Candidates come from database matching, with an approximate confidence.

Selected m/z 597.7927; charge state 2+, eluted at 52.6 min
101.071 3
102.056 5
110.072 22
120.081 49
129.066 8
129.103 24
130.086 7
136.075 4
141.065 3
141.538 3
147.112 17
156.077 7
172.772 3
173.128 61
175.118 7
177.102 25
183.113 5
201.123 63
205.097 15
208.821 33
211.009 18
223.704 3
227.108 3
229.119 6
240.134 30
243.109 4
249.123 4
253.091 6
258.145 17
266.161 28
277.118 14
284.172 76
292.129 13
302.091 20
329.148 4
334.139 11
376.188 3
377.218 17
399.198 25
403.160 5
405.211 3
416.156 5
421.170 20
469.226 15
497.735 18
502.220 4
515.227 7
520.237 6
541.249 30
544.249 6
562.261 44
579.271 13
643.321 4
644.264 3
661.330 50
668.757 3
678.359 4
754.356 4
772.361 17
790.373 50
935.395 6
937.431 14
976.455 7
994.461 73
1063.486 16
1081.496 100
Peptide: ISGFEVYDHK
ID confidence: 0.99
Theoretical neutral mass: 1193.5717 Da; Mass error: -0.7 ppm; Intensity explained: 85%; Bond coverage: 9 of 9; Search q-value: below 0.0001; Neutral mass: 1193.571 Da
Fragment matches: 147.112: y1, 284.172: y2, 399.198: y3, 562.261: y4, 661.330: y5, 790.373: y6, 469.226: y7^2, 994.461: y8, 497.735: y8^2, 1081.496: y9, 541.249: y9^2, 201.123: b2, 258.145: b3, 405.211: b4, 129.103: y1-H2O, 130.086: y1-NH3, 266.161: y2-H2O, 544.249: y4-H2O, 643.321: y5-H2O, 772.361: y6-H2O, 976.455: y8-H2O, 1063.486: y9-H2O, 183.113: b2-H2O, 240.134: b3-H2O, 173.128: a2, 377.218: a4, 177.102: internal GF-CO, 205.097: internal GF, 229.119: internal EV, 249.123: internal FE-CO, 253.091: internal DH, 277.118: internal FE, 292.129: internal SGF, 334.139: internal GFE, 376.188: internal FEV, 416.156: internal YDH, 421.170: internal SGFE, 515.227: internal VYDH, 102.056: immonium E, 110.072: immonium H, 120.081: immonium F, 136.075: immonium Y

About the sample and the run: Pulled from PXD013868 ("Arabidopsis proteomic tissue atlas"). Sample species: Arabidopsis thaliana. Tissues homogenized, trypsin digested; full proteome fractionated by hydrophilic strong anion exchange (24 fractions), phosphopeptides IMAC-enriched and basic RP fractionated; native SEC (Superose 6, 80 fractions); DDA on Q Exactive HF. Conditions of this sample: strain: Columbia-0; genotype: wild type. For digestion, trypsin was used. Which instrument and fragmentation? Q Exactive HF and HCD.